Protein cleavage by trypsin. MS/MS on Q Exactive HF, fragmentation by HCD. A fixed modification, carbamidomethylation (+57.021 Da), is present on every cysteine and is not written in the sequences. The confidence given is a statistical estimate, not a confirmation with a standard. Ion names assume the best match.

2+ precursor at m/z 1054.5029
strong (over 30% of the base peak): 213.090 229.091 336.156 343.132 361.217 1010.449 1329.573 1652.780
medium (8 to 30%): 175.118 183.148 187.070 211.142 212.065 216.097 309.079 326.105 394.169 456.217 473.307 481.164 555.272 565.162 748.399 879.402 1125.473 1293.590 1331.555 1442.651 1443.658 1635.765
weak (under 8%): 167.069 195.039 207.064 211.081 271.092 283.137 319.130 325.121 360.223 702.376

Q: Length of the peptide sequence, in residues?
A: 20 residues in total.

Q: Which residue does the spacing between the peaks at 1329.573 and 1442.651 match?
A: Difference 113.078, in line with leucine or isoleucine (L/I) (residue mass 113.084).

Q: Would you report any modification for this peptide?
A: No modifications to list.

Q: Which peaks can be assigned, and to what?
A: 175.12 is y1+, 361.22 is y3+, 879.40 is y9+, 1010.45 is y10+, 1125.47 is y11+, 1329.57 is y13+, 1442.65 is y14+, 1652.78 is y16+, 229.09 is b2+, 343.13 is b3+, 456.22 is b4+, 1635.77 is y16-NH3+, 211.08 is b2-H2O+, 212.07 is b2-NH3+, 325.12 is b3-H2O+, 326.11 is b3-NH3+, 183.15 is int(IP-CO), 211.14 is int(IP), 216.10 is int(GGT), 1443.66 is y14+ 13C

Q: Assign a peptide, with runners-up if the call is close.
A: {"NNNIPLIGFDMGGTSTDVSR": "99%"}

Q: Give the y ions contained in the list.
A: y1, y3, y9, y10, y11, y13, y14 and y16.

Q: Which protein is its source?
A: 5-oxoprolinase (OXP1, P28273), residues 315 to 334.